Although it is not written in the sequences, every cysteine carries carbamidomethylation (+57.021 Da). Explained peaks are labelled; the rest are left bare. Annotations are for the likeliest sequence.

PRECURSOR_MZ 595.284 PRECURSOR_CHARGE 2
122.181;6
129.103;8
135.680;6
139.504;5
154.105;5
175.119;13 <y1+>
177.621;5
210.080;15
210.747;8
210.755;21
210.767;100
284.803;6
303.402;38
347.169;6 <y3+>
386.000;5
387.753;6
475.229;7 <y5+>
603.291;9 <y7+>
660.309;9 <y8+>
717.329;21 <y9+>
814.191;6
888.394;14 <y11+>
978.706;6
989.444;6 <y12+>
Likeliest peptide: ISTGNGGGAGAGDR
Posterior probability: 99%
Modified residues: none
Formula: C45H76N18O20
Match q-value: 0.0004
Observed mass: 1188.553 Da
Order not fixed by the main ion series: I1-S2, G4-N5, G8-A9, G10-A11, G12-D13

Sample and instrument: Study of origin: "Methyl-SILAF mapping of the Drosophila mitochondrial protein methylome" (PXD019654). Sample origin: Drosophila melanogaster. The protease here was trypsin. The fragments were produced by HCD.